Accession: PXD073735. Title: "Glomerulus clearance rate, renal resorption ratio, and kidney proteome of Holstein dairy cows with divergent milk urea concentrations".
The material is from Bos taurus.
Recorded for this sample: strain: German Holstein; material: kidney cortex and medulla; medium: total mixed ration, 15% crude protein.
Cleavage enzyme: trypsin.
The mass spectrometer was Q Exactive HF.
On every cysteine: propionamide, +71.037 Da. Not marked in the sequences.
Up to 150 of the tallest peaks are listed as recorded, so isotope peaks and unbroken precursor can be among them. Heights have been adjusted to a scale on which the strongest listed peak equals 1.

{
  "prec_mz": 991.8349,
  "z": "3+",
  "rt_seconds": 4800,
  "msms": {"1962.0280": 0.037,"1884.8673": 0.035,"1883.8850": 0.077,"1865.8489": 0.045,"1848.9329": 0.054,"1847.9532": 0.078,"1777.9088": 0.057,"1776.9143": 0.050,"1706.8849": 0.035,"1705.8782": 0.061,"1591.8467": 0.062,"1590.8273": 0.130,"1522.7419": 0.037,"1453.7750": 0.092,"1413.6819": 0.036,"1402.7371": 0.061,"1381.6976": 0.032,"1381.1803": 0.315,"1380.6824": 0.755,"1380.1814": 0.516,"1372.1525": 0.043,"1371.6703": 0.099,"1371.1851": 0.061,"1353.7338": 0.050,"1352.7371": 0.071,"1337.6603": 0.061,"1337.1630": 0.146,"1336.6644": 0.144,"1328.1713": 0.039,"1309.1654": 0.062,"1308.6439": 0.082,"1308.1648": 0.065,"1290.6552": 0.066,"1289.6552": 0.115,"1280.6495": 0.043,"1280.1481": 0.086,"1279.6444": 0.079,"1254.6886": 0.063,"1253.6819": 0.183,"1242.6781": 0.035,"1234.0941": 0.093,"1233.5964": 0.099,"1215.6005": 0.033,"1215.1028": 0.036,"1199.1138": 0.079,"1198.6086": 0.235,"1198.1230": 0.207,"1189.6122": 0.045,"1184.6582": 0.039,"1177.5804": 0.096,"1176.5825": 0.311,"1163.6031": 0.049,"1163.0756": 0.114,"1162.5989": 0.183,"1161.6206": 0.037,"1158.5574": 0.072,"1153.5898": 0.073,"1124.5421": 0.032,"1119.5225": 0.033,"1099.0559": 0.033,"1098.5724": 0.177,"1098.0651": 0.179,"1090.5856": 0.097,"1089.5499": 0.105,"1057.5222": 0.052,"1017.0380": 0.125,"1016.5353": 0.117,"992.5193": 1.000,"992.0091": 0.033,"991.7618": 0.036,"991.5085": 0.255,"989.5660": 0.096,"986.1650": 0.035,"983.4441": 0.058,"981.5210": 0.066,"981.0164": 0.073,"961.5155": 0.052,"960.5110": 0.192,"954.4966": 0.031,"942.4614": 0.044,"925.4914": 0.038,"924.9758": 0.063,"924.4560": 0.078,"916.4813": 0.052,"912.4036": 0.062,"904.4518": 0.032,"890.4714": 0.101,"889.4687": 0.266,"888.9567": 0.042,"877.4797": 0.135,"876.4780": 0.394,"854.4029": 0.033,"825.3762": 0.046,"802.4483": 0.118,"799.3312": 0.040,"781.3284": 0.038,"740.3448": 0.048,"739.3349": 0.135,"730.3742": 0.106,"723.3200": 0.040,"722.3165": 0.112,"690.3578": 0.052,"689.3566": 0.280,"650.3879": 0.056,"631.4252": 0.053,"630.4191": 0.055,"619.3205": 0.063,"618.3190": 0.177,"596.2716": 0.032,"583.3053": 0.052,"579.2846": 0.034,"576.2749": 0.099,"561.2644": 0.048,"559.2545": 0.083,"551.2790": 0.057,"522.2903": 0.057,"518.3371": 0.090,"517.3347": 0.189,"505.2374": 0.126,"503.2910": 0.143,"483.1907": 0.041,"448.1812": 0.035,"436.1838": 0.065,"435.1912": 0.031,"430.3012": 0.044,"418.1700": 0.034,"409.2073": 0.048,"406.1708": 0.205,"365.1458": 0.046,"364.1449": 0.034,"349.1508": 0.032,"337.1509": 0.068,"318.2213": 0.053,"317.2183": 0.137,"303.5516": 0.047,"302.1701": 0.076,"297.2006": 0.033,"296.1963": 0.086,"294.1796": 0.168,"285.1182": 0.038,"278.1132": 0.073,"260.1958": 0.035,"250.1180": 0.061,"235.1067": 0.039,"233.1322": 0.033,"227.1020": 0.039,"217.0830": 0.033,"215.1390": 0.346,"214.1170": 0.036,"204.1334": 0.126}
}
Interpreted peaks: y2 (294.1796), y3 (409.2073), y4 (522.2903), y5 (650.3879), y7 (876.4780), y8 (989.5660), y10 (1253.6819), y11 (1352.7371), y12 (1453.7750), y13 (1590.8273), y14 (1705.8782), y15 (1776.9143), y15 2+ (888.9567), y16 (1847.9532), y17 2+ (981.0164), y18 2+ (1016.5353), y19 2+ (1098.0651), y20 2+ (1162.5989), y21 2+ (1198.1230), y22 2+ (1279.6444), y23 2+ (1308.1648), y24 2+ (1336.6644), y25 2+ (1380.1814), b2 (215.1390), b3 (302.1701), b6 (579.2846), b18 (1883.8850), b18 2+ (942.4614), y19-NH3 2+ (1089.5499), y20-H2O 2+ (1153.5898), y21-NH3 2+ (1189.6122), y24-NH3 2+ (1328.1713), y25-H2O 2+ (1371.1851), b6-H2O (561.2644), b18-H2O (1865.8489), a6 (551.2790), p-NH3 3+ (986.1650), internal PE (227.1020), internal YA (235.1067), internal GGY (278.1132), internal GGYA (349.1508), internal SGGY (365.1458), internal PEKLD (583.3053), internal PEKLDF (730.3742), y7 M+1 (877.4797), y17 2+ M+1 (981.5210), y18 2+ M+1 (1017.0380), y19 2+ M+1 (1098.5724), y10 M+1 (1254.6886), y22 2+ M+1 (1280.1481), y22 2+ M+2 (1280.6495), y24 2+ M+1 (1337.1630), y24 2+ M+2 (1337.6603), y11 M+1 (1353.7338), y25 2+ M+1 (1380.6824), y25 2+ M+2 (1381.1803), y14 M+1 (1706.8849), y15 M+1 (1777.9088)
Rank 1: TISGGYAEYALAADHTVYTLPEKLDFK
Match confidence: firm
Chemical formula: C137H205N31O43
Intensity explained: 45%
Bond coverage: 23 of 26
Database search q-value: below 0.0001
Source protein: Zeta-crystallin (CRYZ, O97764)
Protein positions: 98-124
Neutral mass: 2972.483 Da
Order not fixed by the main ion series: T1-I2, P21-E22, F26-K27